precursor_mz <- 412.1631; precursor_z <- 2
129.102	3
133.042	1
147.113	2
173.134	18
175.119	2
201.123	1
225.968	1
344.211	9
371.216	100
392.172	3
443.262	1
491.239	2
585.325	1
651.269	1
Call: GDC[Carbamidomethyl]VC[Carbamidomethyl]GR
Estimated probability: 0.90
Modifications: carbamidomethylation on C3 and carbamidomethylation on C5
Chemical formula: C29H50N12O12S2
Calculated monoisotopic mass: 822.3113 Da
Precursor mass error: +0.5 ppm
Cleavages seen: 4 of 6
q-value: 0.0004
Order not shown by the fragments: G1-D2, C5-G6
Peaks accounted for: 175.119 is y1, 392.172 is y3, 491.239 is y4, 651.269 is y5, 133.042 is imm. C(cam)

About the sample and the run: Organism(s): Scophthalmus maximus. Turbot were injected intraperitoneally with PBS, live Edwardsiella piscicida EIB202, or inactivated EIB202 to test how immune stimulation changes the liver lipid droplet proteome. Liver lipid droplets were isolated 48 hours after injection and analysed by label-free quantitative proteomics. Conditions of this sample: material: liver lipid droplets; time: 48 hours post-injection; treatment: PBS injection (control). Proteins were digested with trypsin. Acquisition: HCD on Q Exactive HF.